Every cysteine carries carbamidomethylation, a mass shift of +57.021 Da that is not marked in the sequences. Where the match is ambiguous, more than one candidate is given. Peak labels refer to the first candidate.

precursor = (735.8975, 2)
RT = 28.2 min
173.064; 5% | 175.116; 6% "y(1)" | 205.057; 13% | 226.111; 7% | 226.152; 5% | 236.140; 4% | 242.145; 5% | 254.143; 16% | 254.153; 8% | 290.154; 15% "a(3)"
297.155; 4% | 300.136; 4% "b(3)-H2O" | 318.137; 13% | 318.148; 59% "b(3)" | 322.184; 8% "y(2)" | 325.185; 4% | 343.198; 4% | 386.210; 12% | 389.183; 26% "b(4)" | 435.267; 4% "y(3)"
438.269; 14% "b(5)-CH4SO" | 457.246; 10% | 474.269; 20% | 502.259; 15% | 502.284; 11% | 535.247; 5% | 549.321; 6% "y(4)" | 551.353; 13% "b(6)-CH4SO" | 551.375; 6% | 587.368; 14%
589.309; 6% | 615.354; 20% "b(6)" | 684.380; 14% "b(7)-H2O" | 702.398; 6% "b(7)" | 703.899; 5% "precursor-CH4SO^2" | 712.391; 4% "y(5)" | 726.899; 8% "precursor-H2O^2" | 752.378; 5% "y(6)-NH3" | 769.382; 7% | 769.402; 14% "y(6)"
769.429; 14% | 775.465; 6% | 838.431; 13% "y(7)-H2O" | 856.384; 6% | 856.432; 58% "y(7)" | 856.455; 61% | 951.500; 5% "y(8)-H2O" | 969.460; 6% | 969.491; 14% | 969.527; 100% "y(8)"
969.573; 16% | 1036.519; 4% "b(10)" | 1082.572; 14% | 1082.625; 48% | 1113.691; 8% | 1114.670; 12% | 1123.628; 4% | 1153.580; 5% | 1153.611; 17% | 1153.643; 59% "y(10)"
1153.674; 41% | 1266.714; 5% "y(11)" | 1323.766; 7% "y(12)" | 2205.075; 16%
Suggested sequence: M(+15.99)GLALISGYNLFR (0.99)
Modifications: oxidation on M1
Calculated monoisotopic mass: 1469.7701 Da
Intensity explained: 50%
Bonds covered: 12 of 12
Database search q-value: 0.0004
Measured neutral mass: 1469.780 Da

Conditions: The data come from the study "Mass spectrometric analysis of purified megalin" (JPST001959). Biological source: Rattus rattus. Sample details: extract: purified megalin with co-purified proteins. Enzymatic digestion was performed using trypsin. The instrument used was TripleTOF 5600.